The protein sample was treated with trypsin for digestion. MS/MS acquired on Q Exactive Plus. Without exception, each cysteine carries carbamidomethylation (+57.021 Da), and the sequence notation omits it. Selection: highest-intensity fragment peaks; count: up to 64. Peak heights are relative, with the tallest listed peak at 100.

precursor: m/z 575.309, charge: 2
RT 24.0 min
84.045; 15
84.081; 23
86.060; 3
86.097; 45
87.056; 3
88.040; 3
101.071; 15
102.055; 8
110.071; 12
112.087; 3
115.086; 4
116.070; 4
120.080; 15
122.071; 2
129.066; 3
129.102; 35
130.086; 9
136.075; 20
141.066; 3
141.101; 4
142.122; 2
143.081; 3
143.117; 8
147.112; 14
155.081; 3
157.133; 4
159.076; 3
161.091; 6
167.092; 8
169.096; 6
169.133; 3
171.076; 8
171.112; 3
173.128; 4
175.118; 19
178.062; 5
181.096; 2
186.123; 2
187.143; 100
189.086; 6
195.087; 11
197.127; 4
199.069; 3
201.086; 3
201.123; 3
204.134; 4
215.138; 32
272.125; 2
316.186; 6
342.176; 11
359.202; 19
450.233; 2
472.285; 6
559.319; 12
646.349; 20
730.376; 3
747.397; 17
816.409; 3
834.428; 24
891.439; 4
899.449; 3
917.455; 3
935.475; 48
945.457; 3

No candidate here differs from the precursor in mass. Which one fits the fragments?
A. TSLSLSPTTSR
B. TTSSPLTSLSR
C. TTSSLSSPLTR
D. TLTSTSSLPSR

D, peptide TLTSTSSLPSR.

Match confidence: 0.99
Fragment ions:
ion	m/z
y1+	175.118
y3+	359.202
y4+	472.285
y5+	559.319
y6+	646.349
y7+	747.397
y8+	834.428
y9+	935.475
b2+	215.138
b3+	316.186
y3-NH3+	342.176
y7-NH3+	730.376
b2-H2O+	197.127
a2+	187.143
int TS-CO	161.091
int TS-H2O	171.076
int SL-CO	173.128
int TS	189.086
int SL	201.123
immonium L/I	86.097
immonium R-NH3	112.087